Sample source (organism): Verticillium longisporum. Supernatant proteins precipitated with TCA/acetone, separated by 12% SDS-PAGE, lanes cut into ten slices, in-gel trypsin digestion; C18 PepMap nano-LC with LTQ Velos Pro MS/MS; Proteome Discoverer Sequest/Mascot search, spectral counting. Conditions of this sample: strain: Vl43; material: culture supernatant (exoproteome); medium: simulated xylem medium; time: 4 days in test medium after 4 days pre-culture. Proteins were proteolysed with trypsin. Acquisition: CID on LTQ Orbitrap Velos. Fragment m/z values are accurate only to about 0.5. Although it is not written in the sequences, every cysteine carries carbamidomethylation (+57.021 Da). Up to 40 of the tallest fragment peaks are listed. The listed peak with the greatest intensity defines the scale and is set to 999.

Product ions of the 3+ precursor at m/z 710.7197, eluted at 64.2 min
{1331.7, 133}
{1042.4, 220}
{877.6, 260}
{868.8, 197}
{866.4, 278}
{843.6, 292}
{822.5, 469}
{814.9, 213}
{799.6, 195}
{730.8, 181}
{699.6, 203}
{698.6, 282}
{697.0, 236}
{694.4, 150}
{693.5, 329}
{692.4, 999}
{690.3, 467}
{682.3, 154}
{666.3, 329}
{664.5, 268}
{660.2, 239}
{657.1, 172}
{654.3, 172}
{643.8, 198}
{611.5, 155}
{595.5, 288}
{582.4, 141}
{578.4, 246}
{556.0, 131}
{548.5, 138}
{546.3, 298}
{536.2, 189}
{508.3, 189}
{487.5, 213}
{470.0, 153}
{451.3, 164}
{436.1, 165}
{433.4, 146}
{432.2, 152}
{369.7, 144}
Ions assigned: 487.5 (y4), 799.6 (y7), 536.2 (y10^2), 643.8 (y12^2), 1331.7 (b14), 666.3 (b14^2), 822.5 (b17^2), 578.4 (b12-H2O^2)
Best candidate: SAAAAVLFLTDITGIQAPENK - tentative, 60%; else something unlisted - tentative, 40%
Neutral mass: 2129.137 Da